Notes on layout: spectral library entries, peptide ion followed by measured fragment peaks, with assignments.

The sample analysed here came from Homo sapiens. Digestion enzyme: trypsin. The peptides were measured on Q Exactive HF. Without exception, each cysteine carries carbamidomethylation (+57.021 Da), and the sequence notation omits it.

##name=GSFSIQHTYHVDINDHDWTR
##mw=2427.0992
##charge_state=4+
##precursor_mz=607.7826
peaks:
145.06 36.8 = b(2)
162.09 15.5
173.13 100.0 = SI-CO internal
175.12 36.2 = y(1)
201.12 36.7 = SI internal
207.11 86.2 = SF-CO internal
209.14 16.5 = HV-CO internal
221.10 16.4 = HT-H2O internal
235.11 38.4 = SF internal
237.14 15.7 = HV internal
239.11 18.6 = HT internal
246.12 13.1
249.10 21.7
266.13 11.7 = QH internal
274.12 36.0 = b(3)-H2O
276.17 16.8 = y(2)
301.13 23.2 = YH internal
350.15 11.2
357.67 45.8 = y(5)^2
361.15 23.1 = b(4)-H2O
402.17 26.9
415.18 14.2 = y(6)^2
420.21 14.6
462.25 97.3 = y(3)
469.89 12.7 = y(11)^3
472.20 20.0 = y(7)^2
528.75 38.9 = y(8)^2
541.26 18.9
577.27 81.9 = y(4)
578.29 26.3
586.26 27.3 = y(9)^2
597.60 16.9
598.28 15.7
603.61 20.2 = y(14)^3
614.79 12.3
616.28 11.8
634.61 16.5
634.96 22.1
635.28 14.0
635.80 23.9 = y(10)^2
640.30 24.2
640.63 51.4
695.33 11.3 = y(11)-H2O^2
704.33 37.9 = y(11)^2
707.00 12.4
712.34 13.6
712.99 22.0 = y(17)^3
713.34 27.9
714.32 90.2 = y(5)
753.34 15.9
785.86 25.7 = y(12)^2
829.37 31.2 = y(6)
836.39 30.6 = y(13)^2
864.36 13.5
895.91 14.7 = y(14)-H2O^2
896.40 17.1 = y(14)-NH3^2
904.90 29.8 = y(14)^2
943.40 61.9 = y(7)
960.42 22.3 = y(15)-NH3^2
1056.49 31.8 = y(8)
1171.52 69.1 = y(9)
1173.50 13.5
1270.56 32.2 = y(10)
1407.61 11.4 = y(11)
$$$$
Match probability: 99%